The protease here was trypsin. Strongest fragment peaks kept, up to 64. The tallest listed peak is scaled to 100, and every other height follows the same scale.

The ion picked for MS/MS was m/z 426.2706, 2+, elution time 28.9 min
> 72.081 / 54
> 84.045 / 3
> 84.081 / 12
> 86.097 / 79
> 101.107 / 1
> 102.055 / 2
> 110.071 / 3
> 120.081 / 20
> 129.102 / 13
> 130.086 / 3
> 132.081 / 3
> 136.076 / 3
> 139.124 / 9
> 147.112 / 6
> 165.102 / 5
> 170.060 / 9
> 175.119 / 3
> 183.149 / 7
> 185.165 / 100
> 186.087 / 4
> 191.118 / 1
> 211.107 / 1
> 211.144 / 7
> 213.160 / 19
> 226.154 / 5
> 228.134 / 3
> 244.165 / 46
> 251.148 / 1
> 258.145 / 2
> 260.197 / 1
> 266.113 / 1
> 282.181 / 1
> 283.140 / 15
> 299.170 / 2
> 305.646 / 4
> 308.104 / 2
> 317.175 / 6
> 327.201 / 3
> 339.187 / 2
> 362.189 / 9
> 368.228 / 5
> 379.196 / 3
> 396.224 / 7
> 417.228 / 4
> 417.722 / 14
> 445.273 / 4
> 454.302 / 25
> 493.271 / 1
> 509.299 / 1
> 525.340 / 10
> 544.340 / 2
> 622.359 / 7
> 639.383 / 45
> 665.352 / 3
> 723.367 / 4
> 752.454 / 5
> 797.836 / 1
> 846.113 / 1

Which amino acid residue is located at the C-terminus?
Lysine (K).

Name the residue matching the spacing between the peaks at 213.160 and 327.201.
For a gap of 114.041, the match is asparagine (N), with residue mass 114.043.

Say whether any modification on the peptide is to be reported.
Negative.

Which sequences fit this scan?
VINAPLPK, almost certain, 99%

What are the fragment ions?
147.11 → y1
244.17 → y2
454.30 → y4
525.34 → y5
639.38 → y6
213.16 → b2
327.20 → b3
129.10 → y1-H2O
130.09 → y1-NH3
226.15 → y2-H2O
622.36 → y6-NH3
185.17 → a2
183.15 → internal PL-CO
186.09 → internal NA
211.14 → internal PL
228.13 → internal IN
282.18 → internal APL
283.14 → internal NAP
299.17 → internal INA
396.22 → internal INAP
72.08 → imm. V
84.08 → imm. K-NH3
86.10 → imm. L/I
101.11 → imm. K

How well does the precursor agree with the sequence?
Since the calculated m/z is 426.2711, the error works out to -1.2 ppm.

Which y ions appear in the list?
y1, y2, y4, y5 and y6.